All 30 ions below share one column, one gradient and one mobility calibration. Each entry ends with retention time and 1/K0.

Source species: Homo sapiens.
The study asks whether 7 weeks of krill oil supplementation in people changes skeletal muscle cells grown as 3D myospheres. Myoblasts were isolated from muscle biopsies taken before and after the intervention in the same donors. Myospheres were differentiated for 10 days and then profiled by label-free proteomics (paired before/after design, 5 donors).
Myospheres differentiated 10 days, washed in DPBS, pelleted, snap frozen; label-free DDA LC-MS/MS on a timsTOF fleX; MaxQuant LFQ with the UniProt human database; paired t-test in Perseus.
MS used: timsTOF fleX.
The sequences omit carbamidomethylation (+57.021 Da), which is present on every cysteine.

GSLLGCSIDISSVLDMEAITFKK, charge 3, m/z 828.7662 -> 1/K0 1.057, RT 41.9 min
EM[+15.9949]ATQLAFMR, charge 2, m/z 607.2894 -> 1/K0 0.881, RT 25.8 min
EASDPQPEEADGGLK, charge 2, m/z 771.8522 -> 1/K0 0.990, RT 12.4 min
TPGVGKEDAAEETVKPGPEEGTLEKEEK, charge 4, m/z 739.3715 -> 1/K0 0.950, RT 14.4 min
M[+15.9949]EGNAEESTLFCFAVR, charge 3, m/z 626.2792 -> 1/K0 0.864, RT 34.7 min
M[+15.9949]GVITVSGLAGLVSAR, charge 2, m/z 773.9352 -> 1/K0 0.999, RT 37.1 min
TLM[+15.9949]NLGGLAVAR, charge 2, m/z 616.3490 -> 1/K0 0.911, RT 26.2 min
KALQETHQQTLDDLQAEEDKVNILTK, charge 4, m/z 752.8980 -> 1/K0 0.956, RT 26.4 min
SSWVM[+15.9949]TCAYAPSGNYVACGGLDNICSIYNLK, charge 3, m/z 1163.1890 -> 1/K0 1.088, RT 37.4 min
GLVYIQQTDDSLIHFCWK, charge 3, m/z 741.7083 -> 1/K0 0.972, RT 36.5 min
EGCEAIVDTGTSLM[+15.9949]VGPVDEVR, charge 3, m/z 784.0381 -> 1/K0 0.894, RT 31.1 min
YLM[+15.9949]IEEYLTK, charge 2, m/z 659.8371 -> 1/K0 0.955, RT 33.2 min
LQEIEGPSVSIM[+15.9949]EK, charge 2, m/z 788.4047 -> 1/K0 1.003, RT 22.9 min
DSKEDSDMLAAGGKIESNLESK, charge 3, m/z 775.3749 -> 1/K0 1.000, RT 25.4 min
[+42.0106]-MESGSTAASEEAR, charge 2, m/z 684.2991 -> 1/K0 0.996, RT 14.3 min
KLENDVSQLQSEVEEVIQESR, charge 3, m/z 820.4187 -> 1/K0 0.923, RT 40.1 min
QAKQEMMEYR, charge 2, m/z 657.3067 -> 1/K0 0.921, RT 10.5 min
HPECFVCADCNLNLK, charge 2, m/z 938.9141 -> 1/K0 1.107, RT 22.7 min
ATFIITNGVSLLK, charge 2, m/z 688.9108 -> 1/K0 0.974, RT 35.7 min
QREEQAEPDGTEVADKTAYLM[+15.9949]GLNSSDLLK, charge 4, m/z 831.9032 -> 1/K0 1.026, RT 30.0 min
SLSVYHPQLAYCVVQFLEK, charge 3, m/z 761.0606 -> 1/K0 0.890, RT 40.0 min
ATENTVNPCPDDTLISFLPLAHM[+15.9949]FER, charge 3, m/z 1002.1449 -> 1/K0 1.022, RT 41.8 min
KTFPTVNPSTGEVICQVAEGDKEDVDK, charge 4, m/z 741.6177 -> 1/K0 0.930, RT 26.7 min
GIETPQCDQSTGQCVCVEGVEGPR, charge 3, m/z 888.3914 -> 1/K0 0.923, RT 22.3 min
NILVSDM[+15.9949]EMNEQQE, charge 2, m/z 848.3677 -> 1/K0 1.022, RT 27.9 min
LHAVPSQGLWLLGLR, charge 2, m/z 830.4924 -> 1/K0 1.057, RT 36.7 min
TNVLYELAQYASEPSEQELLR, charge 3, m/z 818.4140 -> 1/K0 0.937, RT 42.0 min
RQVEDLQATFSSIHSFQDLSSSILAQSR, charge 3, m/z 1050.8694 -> 1/K0 1.078, RT 38.1 min
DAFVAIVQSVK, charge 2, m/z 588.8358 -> 1/K0 0.920, RT 33.6 min
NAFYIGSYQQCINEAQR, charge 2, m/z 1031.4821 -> 1/K0 1.133, RT 29.3 min